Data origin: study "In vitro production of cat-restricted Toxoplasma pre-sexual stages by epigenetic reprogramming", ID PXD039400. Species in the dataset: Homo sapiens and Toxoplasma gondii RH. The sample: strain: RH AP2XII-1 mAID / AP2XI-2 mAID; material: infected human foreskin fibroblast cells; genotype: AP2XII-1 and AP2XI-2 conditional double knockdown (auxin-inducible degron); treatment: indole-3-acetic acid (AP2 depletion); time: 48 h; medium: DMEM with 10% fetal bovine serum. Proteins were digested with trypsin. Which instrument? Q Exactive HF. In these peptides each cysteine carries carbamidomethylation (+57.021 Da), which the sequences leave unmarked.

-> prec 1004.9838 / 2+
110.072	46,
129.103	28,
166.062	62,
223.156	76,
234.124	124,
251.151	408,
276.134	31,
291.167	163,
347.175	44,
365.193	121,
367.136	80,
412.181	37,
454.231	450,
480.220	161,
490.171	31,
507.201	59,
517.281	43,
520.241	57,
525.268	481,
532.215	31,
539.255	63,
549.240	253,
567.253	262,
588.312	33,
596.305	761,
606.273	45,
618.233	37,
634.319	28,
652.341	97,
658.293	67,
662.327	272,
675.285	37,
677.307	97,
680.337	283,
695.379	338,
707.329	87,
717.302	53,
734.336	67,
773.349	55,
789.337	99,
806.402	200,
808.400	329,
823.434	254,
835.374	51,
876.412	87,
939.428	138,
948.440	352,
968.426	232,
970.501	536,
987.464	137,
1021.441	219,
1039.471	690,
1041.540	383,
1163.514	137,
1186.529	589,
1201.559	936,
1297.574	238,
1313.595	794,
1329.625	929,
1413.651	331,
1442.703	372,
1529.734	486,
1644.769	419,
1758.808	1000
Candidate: LHNDSIQCAFQVAAYGSK
Probability correct: 99%
Mods: only the fixed ones | Formula: C87H133N25O28S | Intensity explained: 86% | Source protein: SAG-related sequence SRS48Q (TGRH88_038600, A0A7J6JXL6) | Protein's organism: Toxoplasma gondii
Ion assignments: 291.167 is y(3) | 454.231 is y(4) | 525.268 is y(5) | 596.305 is y(6) | 695.379 is y(7) | 823.434 is y(8) | 970.501 is y(9) | 1041.540 is y(10) | 1201.559 is y(11) | 1329.625 is y(12) | 1442.703 is y(13) | 1529.734 is y(14) | 1644.769 is y(15) | 1758.808 is y(16) | 948.440 is y(17)^2+ | 251.151 is b(2) | 365.193 is b(3) | 480.220 is b(4) | 567.253 is b(5) | 680.337 is b(6) | 808.400 is b(7) | 968.426 is b(8) | 1039.471 is b(9) | 520.241 is b(9)^2+ | 1186.529 is b(10) | 1413.651 is b(12) | 707.329 is b(12)^2+ | 129.103 is y(1)-H2O | 806.402 is y(8)-NH3 | 939.428 is y(17)-H2O^2+ | 549.240 is b(5)-H2O | 662.327 is b(6)-H2O | 1021.441 is b(9)-H2O | 1297.574 is b(11)-NH3 | 734.336 is b(13)-NH3^2+ | 223.156 is a(2) | 539.255 is a(5) | 652.341 is a(6) | 276.134 is internal FQ | 367.136 is internal HND | 507.201 is internal QCAF | 110.072 is imm. H